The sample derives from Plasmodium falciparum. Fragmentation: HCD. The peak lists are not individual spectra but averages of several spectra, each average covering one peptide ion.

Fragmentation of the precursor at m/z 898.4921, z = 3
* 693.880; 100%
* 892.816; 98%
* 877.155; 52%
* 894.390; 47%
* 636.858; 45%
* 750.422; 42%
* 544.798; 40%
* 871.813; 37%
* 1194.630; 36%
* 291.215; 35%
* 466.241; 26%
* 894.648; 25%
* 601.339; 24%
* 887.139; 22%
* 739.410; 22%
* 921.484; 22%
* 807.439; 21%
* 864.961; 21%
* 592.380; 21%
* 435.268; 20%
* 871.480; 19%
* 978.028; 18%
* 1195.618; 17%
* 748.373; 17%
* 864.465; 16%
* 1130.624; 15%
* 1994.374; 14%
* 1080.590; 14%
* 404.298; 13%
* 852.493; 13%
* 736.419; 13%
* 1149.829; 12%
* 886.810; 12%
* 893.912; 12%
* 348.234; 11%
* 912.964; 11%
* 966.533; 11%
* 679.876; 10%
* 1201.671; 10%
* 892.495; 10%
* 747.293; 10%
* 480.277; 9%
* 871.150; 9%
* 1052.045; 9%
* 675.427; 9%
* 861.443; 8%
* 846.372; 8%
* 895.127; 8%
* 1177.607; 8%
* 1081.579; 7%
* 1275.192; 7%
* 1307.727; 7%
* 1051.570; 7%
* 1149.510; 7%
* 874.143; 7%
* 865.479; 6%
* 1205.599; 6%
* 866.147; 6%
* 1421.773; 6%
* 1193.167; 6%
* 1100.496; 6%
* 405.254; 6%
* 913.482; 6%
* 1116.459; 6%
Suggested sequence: (+144.10)-TQANK(+144.10)QELANINNNLM(+15.99)STLK(+144.10)
ID confidence: near certain, 99%
Molecular formula: C105[13C]9H197N32[15N]3O37S; Bond coverage: 13 of 19
Peak labels:
- 291.215: y1
- 404.298: y2
- 480.277: b6²⁺
- 544.798: b7²⁺
- 592.380: y4
- 601.339: b8²⁺
- 636.858: b9²⁺
- 693.880: b10²⁺
- 739.410: y5
- 750.422: b11²⁺
- 807.439: b12²⁺
- 852.493: y6
- 864.465: b13²⁺
- 864.961: b13²⁺+i
- 877.155: precursor-CH4SO³⁺
- 892.495: precursor-H2O³⁺
- 892.816: precursor-NH3³⁺
- 912.964: b14-NH3²⁺
- 921.484: b14²⁺
- 966.533: y7
- 978.028: b15²⁺
- 1080.590: y8
- 1081.579: y8+i
- 1130.624: y9-CH4SO
- 1177.607: y9-NH3
- 1194.630: y9
- 1195.618: y9+i
- 1201.671: b8